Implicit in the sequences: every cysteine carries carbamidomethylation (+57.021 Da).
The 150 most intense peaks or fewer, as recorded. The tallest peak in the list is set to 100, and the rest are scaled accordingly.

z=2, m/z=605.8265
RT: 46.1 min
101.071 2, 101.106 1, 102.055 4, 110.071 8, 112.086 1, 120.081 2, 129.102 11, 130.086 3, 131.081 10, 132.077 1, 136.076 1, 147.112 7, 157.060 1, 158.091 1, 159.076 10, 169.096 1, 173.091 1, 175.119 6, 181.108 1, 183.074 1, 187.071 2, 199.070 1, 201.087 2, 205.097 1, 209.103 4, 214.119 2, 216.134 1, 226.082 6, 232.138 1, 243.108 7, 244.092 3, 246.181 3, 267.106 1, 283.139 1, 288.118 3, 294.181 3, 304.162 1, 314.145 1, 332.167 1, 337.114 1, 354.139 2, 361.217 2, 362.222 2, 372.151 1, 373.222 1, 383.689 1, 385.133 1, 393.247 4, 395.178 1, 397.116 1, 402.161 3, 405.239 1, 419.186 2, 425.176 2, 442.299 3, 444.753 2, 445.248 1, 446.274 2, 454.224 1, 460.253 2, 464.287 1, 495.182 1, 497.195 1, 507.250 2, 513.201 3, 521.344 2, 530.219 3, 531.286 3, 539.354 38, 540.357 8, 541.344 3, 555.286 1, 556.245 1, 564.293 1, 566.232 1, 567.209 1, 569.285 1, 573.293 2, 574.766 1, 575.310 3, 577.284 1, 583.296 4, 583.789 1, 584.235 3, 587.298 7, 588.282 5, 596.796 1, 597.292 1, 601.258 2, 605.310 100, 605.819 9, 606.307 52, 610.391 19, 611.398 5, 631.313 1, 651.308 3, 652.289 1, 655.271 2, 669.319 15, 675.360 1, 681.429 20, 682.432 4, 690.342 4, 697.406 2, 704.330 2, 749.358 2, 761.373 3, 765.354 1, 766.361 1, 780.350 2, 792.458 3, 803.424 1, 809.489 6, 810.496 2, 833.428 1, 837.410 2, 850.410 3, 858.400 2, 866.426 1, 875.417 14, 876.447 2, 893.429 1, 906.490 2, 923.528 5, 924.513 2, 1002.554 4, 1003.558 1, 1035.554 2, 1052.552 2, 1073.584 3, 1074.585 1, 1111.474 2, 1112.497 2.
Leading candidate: SAENQAAPPVVK - 99%
Mods: none
Chemical formula: C52H87N15O18
Mass error: +2.6 ppm
Explained intensity: 38%
Backbone bonds with an ion: 9 of 11
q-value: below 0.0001
Order taken from the database: S1-A2, P9-V10
Ion assignments: y_1 147.112; y_2 246.181; y_4 442.299; y_5 539.354; y_6 610.391; y_7 681.429; y_8 809.489; y_9 923.528; b_2 159.076; b_3 288.118; b_4 402.161; b_5 530.219; b_6 601.258; y_1-H2O 129.102; y_1-NH3 130.086; y_8-NH3 792.458; y_10-NH3 1035.554; b_4-NH3 385.133; b_6-NH3 584.235; b_7-NH3 655.271; a_2 131.081; internal-AP 169.096; internal-AE-CO 173.091; internal-AE-H2O 183.074; internal-AE 201.087; internal-EN-H2O 226.082; internal-NQ 243.108; internal-EN 244.092; internal-PPV 294.181; internal-NQA 314.145; internal-ENQ-H2O 354.139; internal-ENQ 372.151; internal-PPVV 393.247; imm Q 101.071; imm K 101.106; imm E 102.055; y_5 iso1 540.357; y_6 iso1 611.398; y_7 iso1 682.432; y_8 iso1 810.496

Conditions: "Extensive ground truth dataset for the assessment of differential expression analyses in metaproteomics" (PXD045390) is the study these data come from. The protease here was trypsin. MS instrument: Orbitrap Exploris 480 | fragmentation: HCD.